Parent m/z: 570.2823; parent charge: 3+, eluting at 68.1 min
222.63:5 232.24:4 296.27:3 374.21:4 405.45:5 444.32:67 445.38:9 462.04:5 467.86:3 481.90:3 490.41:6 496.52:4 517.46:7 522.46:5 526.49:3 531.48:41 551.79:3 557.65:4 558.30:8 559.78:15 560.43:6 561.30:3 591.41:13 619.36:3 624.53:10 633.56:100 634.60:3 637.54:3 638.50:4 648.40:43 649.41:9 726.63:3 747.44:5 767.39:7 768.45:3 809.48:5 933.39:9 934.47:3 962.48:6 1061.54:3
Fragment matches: y2 +GR at 232.24; y4 +PN(+0.98) at 444.32; y5 +F at 591.41; y5 2+ at 296.27; y6 +G at 648.40; y7 +V at 747.44; y7 2+ at 374.21; y9 2+ +PF at 496.52; y13 2+ at 726.63; b8 at 962.48; b8 2+ at 481.90; b9 +V at 1061.54; b9 2+ at 531.48; b10 2+ +G at 559.78; b11 2+ +F at 633.56; b9-H2O 2+ at 522.46; b11-H2O 2+ at 624.53; y4 isotope at 445.38; y6 isotope at 649.41
Proposed peptide: KEPTFDPFVGFPN(+0.98)GR (high)
PTMs: deamidation on N13
Precursor mass error: -0.4 ppm
Intensity explained: 78%
Organism: Magallana gigas
Order not fixed by the main ion series: K1-E2, P3-D6, P7-F8, P12-N13, G14-R15

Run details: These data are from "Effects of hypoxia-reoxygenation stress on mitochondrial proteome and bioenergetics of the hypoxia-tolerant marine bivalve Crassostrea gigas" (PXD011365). Sample species: Magallana gigas. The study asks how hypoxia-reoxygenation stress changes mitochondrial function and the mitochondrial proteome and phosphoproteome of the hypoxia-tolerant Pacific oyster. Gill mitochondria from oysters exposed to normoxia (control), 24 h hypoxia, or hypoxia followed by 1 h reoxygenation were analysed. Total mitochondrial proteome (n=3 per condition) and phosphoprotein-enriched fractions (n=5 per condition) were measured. Conditions of this sample: material: gill mitochondria. The enzyme used for digestion was trypsin. Precursors were fragmented using CID. Fragment m/z values are accurate only to about 0.5.